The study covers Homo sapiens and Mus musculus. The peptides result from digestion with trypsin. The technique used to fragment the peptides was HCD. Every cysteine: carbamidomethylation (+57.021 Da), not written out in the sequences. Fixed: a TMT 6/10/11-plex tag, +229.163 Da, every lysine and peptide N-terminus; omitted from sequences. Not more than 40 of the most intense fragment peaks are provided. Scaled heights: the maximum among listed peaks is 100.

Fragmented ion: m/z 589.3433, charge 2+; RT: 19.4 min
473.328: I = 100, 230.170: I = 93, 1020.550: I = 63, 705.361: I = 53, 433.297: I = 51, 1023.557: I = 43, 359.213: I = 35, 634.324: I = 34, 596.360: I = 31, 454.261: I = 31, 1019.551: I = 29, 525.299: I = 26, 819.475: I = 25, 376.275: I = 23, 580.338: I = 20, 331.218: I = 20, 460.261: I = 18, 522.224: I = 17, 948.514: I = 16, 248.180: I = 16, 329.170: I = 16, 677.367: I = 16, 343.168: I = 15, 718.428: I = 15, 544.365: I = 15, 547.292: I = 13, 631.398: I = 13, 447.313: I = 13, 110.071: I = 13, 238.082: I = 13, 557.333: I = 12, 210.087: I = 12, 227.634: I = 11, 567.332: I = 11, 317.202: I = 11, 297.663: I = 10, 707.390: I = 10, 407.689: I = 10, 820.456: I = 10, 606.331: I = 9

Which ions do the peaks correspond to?
tag ion (230.170), a1 (331.218), b1 (359.213), y1 (376.275), b2 (460.261), y2 (473.328), y3 (544.365), b3 (547.292), precursor-H2O++ (580.338), a4 (606.331), y4 (631.398), b4 (634.324), a5 (677.367), b5 (705.361), y5 (718.428), y6 (819.475)

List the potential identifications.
{"ETSSAPK": 0.99}